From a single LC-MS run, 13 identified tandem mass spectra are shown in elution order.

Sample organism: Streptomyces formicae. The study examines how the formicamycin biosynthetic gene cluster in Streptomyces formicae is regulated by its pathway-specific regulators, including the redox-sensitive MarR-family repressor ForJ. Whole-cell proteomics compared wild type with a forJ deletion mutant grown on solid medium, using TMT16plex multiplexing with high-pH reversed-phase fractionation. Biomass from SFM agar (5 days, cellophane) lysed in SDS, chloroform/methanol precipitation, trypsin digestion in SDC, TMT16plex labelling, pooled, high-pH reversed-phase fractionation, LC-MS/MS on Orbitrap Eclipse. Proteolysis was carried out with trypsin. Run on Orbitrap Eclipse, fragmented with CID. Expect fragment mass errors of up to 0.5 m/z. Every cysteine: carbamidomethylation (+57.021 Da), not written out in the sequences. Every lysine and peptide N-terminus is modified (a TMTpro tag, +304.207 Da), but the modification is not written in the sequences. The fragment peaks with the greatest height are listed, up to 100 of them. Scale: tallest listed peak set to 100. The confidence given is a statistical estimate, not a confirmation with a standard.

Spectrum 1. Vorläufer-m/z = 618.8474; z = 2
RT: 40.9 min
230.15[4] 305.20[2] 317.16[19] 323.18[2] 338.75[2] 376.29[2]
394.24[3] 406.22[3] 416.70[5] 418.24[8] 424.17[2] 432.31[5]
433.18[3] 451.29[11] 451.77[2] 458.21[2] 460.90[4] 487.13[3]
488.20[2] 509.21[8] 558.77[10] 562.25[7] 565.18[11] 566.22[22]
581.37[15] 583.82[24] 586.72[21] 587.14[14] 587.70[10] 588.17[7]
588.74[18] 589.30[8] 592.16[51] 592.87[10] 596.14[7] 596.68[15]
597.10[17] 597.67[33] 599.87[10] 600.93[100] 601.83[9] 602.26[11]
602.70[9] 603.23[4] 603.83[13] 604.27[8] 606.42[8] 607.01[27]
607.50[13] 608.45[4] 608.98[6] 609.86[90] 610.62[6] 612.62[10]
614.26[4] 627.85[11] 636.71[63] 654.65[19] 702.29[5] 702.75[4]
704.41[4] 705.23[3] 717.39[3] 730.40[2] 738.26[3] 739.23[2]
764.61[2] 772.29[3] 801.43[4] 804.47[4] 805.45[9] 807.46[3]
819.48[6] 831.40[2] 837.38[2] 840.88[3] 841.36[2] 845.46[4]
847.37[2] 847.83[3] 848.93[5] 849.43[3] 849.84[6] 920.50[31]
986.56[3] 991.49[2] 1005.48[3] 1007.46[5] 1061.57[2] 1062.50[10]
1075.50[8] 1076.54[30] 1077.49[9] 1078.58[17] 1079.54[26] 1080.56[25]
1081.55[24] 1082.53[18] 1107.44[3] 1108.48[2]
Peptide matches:
1. SQATLDAAR: highly likely, 90%
Precursor mass error: +0.6 ppm
Cleavages seen: 6 of 8
Peak assignments:
* 317.16 = y3
* 432.31 = y4
* 717.39 = y7
* 845.46 = y8
* 805.45 = b5
* 920.50 = b6
* 991.49 = b7
* 1062.50 = b8
* 609.86 = p-18^2

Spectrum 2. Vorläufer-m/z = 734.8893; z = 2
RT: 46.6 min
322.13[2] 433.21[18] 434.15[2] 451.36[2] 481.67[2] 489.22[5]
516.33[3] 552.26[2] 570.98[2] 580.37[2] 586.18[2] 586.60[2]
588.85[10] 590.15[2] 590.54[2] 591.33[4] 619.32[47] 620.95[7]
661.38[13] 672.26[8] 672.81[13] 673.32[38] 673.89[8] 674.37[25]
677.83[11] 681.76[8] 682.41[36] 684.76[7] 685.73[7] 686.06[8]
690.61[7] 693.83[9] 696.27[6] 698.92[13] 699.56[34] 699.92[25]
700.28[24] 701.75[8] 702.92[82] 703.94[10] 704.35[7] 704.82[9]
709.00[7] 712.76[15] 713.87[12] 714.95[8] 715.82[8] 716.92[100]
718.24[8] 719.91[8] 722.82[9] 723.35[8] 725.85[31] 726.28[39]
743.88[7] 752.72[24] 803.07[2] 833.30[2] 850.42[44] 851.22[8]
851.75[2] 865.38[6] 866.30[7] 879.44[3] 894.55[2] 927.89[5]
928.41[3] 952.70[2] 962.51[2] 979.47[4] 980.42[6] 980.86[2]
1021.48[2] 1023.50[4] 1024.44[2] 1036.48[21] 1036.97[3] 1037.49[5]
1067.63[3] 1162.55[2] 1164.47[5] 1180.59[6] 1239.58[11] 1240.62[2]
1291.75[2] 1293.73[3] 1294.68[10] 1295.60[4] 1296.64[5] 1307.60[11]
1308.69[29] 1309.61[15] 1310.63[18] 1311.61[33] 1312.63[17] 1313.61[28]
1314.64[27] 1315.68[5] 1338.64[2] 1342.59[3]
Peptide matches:
1. QGEPYTSINR: almost certain, 99%
Precursor mass error: -0.1 ppm
Cleavages seen: 8 of 9
Peak assignments:
* 489.22 = y4
* 850.42 = y7
* 979.47 = y8
* 1036.48 = y9
* 433.21 = b1
* 619.32 = b3
* 879.44 = b5
* 980.42 = b6
* 1067.63 = b7
* 1180.59 = b8
* 1294.68 = b9
* 1162.55 = b8-18
* 591.33 = a3
* 726.28 = p-18^2
* 434.15 = b1+i
* 851.22 = y7+i
* 1295.60 = b9+i

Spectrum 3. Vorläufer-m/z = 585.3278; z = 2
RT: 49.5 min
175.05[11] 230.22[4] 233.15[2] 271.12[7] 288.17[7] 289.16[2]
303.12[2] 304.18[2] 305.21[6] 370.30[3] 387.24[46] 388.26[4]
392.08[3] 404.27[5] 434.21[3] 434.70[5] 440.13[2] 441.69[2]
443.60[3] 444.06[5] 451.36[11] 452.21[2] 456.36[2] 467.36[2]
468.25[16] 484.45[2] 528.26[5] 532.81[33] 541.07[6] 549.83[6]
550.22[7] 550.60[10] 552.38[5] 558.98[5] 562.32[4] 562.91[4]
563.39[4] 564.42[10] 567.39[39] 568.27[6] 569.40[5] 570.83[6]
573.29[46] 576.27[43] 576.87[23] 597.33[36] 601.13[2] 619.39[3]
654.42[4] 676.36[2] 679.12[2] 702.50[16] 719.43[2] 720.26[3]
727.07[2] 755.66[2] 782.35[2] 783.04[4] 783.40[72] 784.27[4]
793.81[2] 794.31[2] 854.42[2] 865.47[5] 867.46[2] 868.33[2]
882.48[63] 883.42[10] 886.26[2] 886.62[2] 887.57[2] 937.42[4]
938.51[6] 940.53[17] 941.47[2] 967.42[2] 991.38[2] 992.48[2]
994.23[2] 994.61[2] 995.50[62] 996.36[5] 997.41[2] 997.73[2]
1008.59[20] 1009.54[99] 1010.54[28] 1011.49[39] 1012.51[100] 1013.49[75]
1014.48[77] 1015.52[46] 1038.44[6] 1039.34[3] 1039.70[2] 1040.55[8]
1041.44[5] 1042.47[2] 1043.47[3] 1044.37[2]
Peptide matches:
1. YEGEVIR: almost certain, 99%
Precursor mass error: -0.2 ppm
Cleavages seen: 6 of 6
Peak assignments:
* 175.05 = y1
* 288.17 = y2
* 387.24 = y3
* 573.29 = y5
* 702.50 = y6
* 468.25 = b1
* 597.33 = b2
* 654.42 = b3
* 783.40 = b4
* 882.48 = b5
* 995.50 = b6
* 271.12 = y2-17
* 370.30 = y3-17
* 576.27 = p-18^2
* 388.26 = y3+i
* 784.27 = b4+i
* 883.42 = b5+i
* 996.36 = b6+i

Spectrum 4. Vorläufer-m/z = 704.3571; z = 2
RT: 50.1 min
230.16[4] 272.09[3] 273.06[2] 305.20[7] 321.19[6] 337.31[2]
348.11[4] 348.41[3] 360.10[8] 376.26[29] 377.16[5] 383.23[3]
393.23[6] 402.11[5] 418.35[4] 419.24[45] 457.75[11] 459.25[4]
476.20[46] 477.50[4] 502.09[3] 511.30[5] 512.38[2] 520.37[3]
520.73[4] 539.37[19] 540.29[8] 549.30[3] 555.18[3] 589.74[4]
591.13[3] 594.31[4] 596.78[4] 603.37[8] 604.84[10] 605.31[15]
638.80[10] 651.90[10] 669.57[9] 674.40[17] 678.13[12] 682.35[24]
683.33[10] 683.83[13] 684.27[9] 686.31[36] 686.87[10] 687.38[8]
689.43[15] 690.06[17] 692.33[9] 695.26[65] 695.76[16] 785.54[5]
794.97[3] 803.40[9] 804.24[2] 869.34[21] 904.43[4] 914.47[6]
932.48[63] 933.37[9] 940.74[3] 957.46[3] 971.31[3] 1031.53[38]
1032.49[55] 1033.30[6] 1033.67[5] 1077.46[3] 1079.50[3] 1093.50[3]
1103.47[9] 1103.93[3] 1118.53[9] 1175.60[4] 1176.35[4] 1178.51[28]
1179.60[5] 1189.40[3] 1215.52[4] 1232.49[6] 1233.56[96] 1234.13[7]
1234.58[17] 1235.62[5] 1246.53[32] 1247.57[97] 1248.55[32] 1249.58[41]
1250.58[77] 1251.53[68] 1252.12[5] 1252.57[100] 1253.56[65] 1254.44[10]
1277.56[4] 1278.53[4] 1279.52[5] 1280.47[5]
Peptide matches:
1. AYYTEVSDR: almost certain, 99%
Precursor mass error: -0.4 ppm
Cleavages seen: 7 of 8
Peak assignments:
* 377.16 = y3
* 476.20 = y4
* 605.31 = y5
* 869.34 = y7
* 1032.49 = y8
* 376.26 = b1
* 539.37 = b2
* 803.40 = b4
* 932.48 = b5
* 1031.53 = b6
* 1118.53 = b7
* 1233.56 = b8
* 272.09 = y2-18
* 360.10 = y3-17
* 459.25 = y4-17
* 914.47 = b5-18
* 1215.52 = b8-18
* 511.30 = a2
* 674.40 = a3
* 904.43 = a5
* 695.26 = p-18^2
* 540.29 = b2+i
* 804.24 = b4+i
* 933.37 = b5+i
* 1033.30 = y8+i

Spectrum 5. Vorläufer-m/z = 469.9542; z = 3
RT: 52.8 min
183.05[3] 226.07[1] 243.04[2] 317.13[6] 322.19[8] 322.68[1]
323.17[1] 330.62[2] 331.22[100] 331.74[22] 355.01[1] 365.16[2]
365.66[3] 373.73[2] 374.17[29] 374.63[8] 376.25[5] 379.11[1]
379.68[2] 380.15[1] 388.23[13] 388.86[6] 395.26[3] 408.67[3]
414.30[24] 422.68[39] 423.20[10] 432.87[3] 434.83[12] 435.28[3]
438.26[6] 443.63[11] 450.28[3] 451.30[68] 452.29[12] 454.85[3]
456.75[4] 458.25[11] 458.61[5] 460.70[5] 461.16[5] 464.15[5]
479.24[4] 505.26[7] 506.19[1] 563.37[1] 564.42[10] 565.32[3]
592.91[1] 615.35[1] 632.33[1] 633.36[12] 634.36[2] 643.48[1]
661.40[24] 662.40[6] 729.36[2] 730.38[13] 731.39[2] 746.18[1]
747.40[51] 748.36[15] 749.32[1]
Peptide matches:
1. AEQNPLK: almost certain, 99%
Precursor mass error: +2.1 ppm
Cleavages seen: 6 of 6
Peak assignments:
* 451.30 = y1
* 564.42 = y2
* 661.40 = y3
* 331.22 = y3^2
* 388.23 = y4^2
* 376.25 = b1
* 505.26 = b2
* 633.36 = b3
* 747.40 = b4
* 374.17 = b4^2
* 422.68 = b5^2
* 479.24 = b6^2
* 730.38 = b4-17
* 365.16 = b4-18^2
* 506.19 = b2+i
* 565.32 = y2+i
* 634.36 = b3+i
* 662.40 = y3+i
* 731.39 = b4-17+i
* 748.36 = b4+i

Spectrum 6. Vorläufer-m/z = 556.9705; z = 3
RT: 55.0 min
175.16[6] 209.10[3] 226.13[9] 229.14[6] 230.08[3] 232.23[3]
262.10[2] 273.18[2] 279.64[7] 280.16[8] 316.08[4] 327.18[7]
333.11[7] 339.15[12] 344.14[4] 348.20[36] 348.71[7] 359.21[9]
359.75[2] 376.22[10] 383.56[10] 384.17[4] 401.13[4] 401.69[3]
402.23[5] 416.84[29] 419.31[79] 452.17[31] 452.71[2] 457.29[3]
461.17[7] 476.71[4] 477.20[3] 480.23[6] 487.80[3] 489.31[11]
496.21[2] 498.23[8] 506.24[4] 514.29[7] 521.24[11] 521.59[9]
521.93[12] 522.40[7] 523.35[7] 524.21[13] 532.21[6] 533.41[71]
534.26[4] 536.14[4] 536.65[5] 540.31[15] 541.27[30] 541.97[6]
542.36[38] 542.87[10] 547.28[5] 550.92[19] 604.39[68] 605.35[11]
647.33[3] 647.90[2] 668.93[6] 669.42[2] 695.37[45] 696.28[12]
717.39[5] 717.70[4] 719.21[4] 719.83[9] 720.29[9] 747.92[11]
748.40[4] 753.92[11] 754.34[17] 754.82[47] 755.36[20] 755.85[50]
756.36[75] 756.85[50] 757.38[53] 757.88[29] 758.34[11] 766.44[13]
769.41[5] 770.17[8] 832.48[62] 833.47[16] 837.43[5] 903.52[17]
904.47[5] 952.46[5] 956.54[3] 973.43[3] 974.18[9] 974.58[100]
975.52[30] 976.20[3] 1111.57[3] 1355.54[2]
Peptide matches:
1. ALDLDAAHPQTGR: almost certain, 99%
Precursor mass error: -1.1 ppm
Cleavages seen: 12 of 12
Peak assignments:
* 175.16 = y1
* 232.23 = y2
* 333.11 = y3
* 461.17 = y4
* 695.37 = y6
* 766.44 = y7
* 383.56 = y7^2
* 837.43 = y8
* 419.31 = y8^2
* 952.46 = y9
* 476.71 = y9^2
* 533.41 = y10^2
* 647.33 = y12^2
* 376.22 = b1
* 489.31 = b2
* 604.39 = b3
* 717.39 = b4
* 359.21 = b4^2
* 832.48 = b5
* 416.84 = b5^2
* 903.52 = b6
* 452.17 = b6^2
* 974.58 = b7
* 487.80 = b7^2
* 1111.57 = b8
* 668.93 = b10^2
* 719.83 = b11^2
* 747.92 = b12^2
* 540.31 = y5-18
* 541.27 = y5-17
* 339.15 = y6-18^2
* 956.54 = b7-18
* 348.20 = y6^2 or a1
* 605.35 = b3+i
* 696.28 = y6+i
* 833.47 = b5+i
* 904.47 = b6+i
* 975.52 = b7+i

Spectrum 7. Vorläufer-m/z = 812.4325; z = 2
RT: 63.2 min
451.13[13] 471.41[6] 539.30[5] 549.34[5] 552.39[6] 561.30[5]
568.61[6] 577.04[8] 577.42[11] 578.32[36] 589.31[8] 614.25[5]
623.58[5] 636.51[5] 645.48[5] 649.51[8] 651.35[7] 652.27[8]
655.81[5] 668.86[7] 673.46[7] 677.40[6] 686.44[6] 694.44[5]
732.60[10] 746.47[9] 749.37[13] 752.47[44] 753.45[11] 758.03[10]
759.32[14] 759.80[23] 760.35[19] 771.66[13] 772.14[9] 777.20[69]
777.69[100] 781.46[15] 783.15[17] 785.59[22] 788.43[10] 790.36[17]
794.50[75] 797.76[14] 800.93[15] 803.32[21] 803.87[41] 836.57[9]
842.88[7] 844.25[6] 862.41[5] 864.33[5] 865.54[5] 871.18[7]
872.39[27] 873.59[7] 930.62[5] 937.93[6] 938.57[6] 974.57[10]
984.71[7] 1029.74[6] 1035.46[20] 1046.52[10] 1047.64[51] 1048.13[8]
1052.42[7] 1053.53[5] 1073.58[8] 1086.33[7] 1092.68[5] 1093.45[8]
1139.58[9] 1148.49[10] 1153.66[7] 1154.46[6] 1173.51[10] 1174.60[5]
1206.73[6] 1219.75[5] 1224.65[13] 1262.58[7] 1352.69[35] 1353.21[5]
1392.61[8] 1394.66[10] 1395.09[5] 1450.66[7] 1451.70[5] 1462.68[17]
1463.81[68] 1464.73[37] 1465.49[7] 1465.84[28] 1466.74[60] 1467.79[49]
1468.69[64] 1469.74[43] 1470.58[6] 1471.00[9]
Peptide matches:
1. GNLYWNTAQPR: highly likely, 90%
Precursor mass error: +0.9 ppm
Cleavages seen: 9 of 10
Peak assignments:
* 471.41 = y4
* 686.44 = y6
* 872.39 = y7
* 1035.46 = y8
* 1148.49 = y9
* 1262.58 = y10
* 589.31 = b3
* 752.47 = b4
* 938.57 = b5
* 1052.42 = b6
* 1153.66 = b7
* 1224.65 = b8
* 1352.69 = b9
* 1206.73 = b8-18
* 561.30 = a3
* 803.87 = p-18^2
* 753.45 = b4+i
* 1053.53 = b6+i

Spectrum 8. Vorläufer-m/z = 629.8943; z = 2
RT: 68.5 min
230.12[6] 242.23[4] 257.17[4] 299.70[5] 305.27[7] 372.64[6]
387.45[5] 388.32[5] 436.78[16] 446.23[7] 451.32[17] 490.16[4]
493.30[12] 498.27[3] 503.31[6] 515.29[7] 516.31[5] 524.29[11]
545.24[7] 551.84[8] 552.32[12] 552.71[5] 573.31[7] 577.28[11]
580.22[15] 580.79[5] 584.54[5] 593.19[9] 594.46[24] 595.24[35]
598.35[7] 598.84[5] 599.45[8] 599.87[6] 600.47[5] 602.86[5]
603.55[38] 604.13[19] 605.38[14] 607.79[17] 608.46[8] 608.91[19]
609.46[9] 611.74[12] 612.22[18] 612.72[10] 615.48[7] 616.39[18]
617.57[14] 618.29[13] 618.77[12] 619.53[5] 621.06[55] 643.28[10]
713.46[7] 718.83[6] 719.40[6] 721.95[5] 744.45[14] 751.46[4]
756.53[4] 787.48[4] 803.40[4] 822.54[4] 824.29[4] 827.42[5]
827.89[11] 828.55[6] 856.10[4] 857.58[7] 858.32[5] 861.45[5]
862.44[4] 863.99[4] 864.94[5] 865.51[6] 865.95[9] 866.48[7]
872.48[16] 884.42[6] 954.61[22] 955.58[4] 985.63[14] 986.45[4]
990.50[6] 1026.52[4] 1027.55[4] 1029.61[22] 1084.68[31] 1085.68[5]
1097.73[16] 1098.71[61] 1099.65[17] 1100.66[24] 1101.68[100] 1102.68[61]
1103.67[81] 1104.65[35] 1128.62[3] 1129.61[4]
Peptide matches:
1. PTIQQLVR: highly likely, 90%
Precursor mass error: +0.9 ppm
Cleavages seen: 7 of 7
Peak assignments:
* 387.45 = y3
* 515.29 = y4
* 643.28 = y5
* 756.53 = y6
* 857.58 = y7
* 503.31 = b2
* 616.39 = b3
* 744.45 = b4
* 872.48 = b5
* 985.63 = b6
* 1084.68 = b7
* 257.17 = y2-17
* 498.27 = y4-17
* 598.35 = b3-18
* 621.06 = p-18^2
* 986.45 = b6+i
* 1085.68 = b7+i

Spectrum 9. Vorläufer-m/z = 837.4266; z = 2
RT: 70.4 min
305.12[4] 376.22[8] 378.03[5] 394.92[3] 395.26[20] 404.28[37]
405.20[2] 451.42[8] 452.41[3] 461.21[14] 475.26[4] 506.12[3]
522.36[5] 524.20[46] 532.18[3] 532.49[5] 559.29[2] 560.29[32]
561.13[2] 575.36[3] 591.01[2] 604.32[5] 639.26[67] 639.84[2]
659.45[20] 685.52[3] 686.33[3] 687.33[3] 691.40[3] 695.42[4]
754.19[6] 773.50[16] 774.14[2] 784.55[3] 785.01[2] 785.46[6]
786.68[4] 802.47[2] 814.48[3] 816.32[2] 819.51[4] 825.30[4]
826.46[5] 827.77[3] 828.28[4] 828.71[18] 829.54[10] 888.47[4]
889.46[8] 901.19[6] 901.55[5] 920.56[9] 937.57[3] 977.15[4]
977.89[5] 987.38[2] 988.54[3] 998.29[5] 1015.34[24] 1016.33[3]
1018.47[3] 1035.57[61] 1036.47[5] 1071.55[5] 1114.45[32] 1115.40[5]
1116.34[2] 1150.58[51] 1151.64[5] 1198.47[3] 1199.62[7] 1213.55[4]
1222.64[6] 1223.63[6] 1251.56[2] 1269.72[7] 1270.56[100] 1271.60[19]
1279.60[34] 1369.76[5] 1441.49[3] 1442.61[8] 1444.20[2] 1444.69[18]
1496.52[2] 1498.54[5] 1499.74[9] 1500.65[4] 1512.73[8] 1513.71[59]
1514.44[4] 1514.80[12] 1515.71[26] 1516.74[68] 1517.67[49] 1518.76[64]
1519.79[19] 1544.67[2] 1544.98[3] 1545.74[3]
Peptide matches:
1. VGVVNFDDEYGR: almost certain, 99%
Precursor mass error: +0.3 ppm
Cleavages seen: 11 of 11
Peak assignments:
* 395.26 = y3
* 524.20 = y4
* 639.26 = y5
* 754.19 = y6
* 1015.34 = y8
* 1114.45 = y9
* 1213.55 = y10
* 1270.56 = y11
* 404.28 = b1
* 461.21 = b2
* 560.29 = b3
* 659.45 = b4
* 773.50 = b5
* 920.56 = b6
* 1035.57 = b7
* 1150.58 = b8
* 1279.60 = b9
* 1442.61 = b10
* 1499.74 = b11
* 1018.47 = b7-17
* 376.22 = a1
* 828.71 = p-18^2
* 405.20 = b1+i
* 561.13 = b3+i
* 1016.33 = y8+i
* 1036.47 = b7+i
* 1115.40 = y9+i
* 1151.64 = b8+i
* 1271.60 = y11+i
* 1500.65 = b11+i

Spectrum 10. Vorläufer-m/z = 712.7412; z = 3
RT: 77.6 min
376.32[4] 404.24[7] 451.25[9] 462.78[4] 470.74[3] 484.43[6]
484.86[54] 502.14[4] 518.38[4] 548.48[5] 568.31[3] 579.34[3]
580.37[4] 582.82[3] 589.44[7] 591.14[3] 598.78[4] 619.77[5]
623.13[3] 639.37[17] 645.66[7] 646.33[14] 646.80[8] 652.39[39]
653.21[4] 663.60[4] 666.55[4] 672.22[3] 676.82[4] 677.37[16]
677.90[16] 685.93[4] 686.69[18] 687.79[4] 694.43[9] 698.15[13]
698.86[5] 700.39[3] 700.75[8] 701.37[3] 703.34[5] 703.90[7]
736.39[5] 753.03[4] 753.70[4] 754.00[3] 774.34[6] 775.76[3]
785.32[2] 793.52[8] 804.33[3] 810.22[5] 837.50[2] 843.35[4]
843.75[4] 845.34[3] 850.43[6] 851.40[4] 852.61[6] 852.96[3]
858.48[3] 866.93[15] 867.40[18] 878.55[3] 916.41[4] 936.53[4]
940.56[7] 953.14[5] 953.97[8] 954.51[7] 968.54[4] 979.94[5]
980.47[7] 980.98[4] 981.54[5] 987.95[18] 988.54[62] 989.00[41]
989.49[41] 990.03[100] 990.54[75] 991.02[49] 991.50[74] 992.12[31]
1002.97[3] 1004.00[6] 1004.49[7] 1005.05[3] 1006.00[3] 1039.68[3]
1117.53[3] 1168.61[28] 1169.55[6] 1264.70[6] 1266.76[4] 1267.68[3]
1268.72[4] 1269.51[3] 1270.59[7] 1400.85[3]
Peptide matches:
1. VNAFGFVETPYRK: almost certain, 99%
Precursor mass error: -0.3 ppm
Cleavages seen: 8 of 12
Peak assignments:
* 451.25 = y1
* 968.54 = y5
* 484.86 = y5^2
* 1400.85 = y9
* 866.93 = y12^2
* 404.24 = b1
* 518.38 = b2
* 736.39 = b4
* 793.52 = b5
* 940.56 = b6
* 1039.68 = b7
* 1168.61 = b8
* 1169.55 = b8+i

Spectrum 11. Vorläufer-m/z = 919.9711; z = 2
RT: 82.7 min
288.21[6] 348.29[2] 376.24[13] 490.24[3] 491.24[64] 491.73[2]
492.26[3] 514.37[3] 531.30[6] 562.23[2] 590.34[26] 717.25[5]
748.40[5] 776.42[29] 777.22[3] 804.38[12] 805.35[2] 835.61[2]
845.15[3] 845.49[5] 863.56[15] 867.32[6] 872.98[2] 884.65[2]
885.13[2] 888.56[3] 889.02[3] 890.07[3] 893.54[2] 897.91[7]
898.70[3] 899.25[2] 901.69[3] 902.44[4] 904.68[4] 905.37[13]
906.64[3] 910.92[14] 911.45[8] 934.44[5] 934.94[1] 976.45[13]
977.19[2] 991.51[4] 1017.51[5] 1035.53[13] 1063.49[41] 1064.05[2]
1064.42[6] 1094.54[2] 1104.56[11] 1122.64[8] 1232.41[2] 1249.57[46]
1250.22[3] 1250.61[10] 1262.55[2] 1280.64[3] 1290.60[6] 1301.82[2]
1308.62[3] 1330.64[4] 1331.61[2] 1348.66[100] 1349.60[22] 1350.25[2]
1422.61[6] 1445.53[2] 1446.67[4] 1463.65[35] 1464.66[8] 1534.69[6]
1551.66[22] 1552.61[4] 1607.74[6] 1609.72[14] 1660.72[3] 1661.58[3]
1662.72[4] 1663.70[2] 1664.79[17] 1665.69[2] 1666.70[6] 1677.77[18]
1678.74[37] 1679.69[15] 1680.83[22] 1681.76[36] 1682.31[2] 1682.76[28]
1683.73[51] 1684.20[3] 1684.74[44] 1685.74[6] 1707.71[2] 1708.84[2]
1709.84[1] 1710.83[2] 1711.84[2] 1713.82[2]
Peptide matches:
1. ADVWSATSWNELR: almost certain, 99%
Precursor mass error: -0.4 ppm
Cleavages seen: 12 of 12
Peak assignments:
* 288.21 = y2
* 531.30 = y4
* 717.25 = y5
* 804.38 = y6
* 905.37 = y7
* 976.45 = y8
* 1063.49 = y9
* 1249.57 = y10
* 1348.66 = y11
* 1463.65 = y12
* 376.24 = b1
* 491.24 = b2
* 590.34 = b3
* 776.42 = b4
* 863.56 = b5
* 934.44 = b6
* 1035.53 = b7
* 1122.64 = b8
* 1308.62 = b9
* 1422.61 = b10
* 1551.66 = b11
* 1664.79 = b12
* 1330.64 = y11-18
* 1446.67 = y12-17
* 845.49 = b5-18
* 1017.51 = b7-18
* 1104.56 = b8-18
* 1290.60 = b9-18
* 1534.69 = b11-17
* 562.23 = a3
* 748.40 = a4
* 1280.64 = a9
* 910.92 = p-18^2
* 805.35 = y6+i
* 1349.60 = y11+i
* 1464.66 = y12+i
* 1552.61 = b11+i
* 1665.69 = b12+i

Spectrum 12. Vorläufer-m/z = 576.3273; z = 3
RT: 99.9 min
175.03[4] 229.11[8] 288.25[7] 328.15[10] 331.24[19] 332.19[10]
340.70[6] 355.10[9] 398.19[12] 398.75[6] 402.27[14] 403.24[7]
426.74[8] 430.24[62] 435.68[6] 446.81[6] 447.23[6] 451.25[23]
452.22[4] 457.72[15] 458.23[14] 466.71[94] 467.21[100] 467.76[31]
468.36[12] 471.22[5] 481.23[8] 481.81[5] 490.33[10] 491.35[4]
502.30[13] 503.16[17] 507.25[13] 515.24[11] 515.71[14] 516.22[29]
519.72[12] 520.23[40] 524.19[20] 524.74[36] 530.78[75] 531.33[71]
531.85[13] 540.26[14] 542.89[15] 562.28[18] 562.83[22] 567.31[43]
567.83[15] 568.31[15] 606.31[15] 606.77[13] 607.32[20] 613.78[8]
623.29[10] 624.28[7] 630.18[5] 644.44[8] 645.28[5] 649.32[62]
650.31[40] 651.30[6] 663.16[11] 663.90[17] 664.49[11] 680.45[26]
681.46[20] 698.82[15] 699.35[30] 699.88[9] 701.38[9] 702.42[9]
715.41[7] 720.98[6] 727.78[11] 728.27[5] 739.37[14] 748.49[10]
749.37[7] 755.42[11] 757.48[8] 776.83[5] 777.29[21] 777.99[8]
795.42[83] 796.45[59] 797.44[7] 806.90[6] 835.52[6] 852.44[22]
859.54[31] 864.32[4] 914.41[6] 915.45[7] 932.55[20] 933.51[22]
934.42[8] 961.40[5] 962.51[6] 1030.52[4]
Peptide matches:
1. YVLDPSVFDVLR: almost certain, 99%
Precursor mass error: -1.5 ppm
Cleavages seen: 9 of 11
Peak assignments:
* 175.03 = y1
* 288.25 = y2
* 502.30 = y4
* 649.32 = y5
* 748.49 = y6
* 835.52 = y7
* 932.55 = y8
* 467.21 = y8^2
* 524.74 = y9^2
* 567.31 = b2
* 680.45 = b3
* 795.42 = b4
* 490.33 = b6^2
* 540.26 = b7^2
* 776.83 = b11^2
* 915.45 = y8-17
* 1030.52 = y9-17
* 481.23 = b6-18^2
* 530.78 = b7-18^2

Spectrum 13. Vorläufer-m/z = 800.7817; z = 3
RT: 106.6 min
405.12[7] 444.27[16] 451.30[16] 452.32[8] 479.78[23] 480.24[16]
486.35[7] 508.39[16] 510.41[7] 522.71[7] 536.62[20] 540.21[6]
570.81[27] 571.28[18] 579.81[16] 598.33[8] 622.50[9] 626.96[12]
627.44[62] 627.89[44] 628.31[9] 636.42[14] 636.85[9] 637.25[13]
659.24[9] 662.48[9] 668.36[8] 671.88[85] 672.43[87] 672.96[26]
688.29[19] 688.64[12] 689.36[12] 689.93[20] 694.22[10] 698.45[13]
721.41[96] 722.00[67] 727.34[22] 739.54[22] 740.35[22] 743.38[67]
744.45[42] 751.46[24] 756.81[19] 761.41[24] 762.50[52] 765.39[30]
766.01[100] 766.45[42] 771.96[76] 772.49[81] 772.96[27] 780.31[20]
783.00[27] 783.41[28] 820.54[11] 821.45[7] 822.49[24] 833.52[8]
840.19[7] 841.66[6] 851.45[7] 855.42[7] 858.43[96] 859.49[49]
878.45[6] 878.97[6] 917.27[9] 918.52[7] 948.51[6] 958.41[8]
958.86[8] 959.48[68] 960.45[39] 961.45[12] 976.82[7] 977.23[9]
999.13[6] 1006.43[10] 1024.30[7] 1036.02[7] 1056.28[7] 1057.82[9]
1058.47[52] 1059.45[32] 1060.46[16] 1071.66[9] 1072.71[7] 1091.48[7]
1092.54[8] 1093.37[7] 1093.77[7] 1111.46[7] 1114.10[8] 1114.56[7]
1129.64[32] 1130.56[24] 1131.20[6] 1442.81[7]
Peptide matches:
1. LLGLEGALSLAVTDPIQDDR: highly likely, 90%
Precursor mass error: +0.0 ppm
Cleavages seen: 10 of 19
Peak assignments:
* 405.12 = y3
* 743.38 = y6
* 858.43 = y7
* 959.48 = y8
* 1058.47 = y9
* 1129.64 = y10
* 1442.81 = y13
* 1071.66 = b8
* 636.42 = b10^2
* 671.88 = b11^2
* 721.41 = b12^2
* 771.96 = b13^2
* 1056.28 = b18^2
* 1114.10 = b19^2
* 627.44 = b10-18^2
* 820.54 = b14-18^2
* 744.45 = y6+i
* 859.49 = y7+i
* 960.45 = y8+i
* 1059.45 = y9+i
* 1072.71 = b8+i
* 1130.56 = y10+i